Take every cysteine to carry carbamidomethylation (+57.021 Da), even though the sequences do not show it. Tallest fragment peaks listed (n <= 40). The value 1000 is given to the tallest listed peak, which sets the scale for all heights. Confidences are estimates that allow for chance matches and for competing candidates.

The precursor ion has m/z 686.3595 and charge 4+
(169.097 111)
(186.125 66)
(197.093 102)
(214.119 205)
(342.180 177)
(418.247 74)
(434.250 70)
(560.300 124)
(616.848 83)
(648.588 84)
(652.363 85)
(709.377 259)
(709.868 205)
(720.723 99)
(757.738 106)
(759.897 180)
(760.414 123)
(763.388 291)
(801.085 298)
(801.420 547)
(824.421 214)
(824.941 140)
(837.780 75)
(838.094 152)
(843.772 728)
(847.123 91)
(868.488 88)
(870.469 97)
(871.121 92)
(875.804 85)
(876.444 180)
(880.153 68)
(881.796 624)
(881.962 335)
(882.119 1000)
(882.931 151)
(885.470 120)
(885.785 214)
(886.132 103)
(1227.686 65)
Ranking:
1. VNQLQRQLDETNALLRTESDTAAR 90%
Mods: none; Chemical formula: C112H192N38O42; Theoretical neutral mass: 2741.4056 Da; Matched intensity: 51%; Protein's organism: Homo sapiens; Order taken from the database: Q5-Q7, L8-D9, A13-L14, L15-D20, T21-R24
What each peak is:
mz,ion
186.125,a2
197.093,b2-NH3
214.119,b2
342.180,b3
418.247,y4
434.250,b7++
560.300,y10++
652.363,y12++
709.377,y13++
759.897,y14++
763.388,y20+++
801.085,y21+++
801.420,y21+++ isotope
824.421,y15++
843.772,y22+++
881.796,y23+++

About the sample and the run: Biological source: Homo sapiens. The sample was digested using trypsin. Precursor fragmentation: HCD.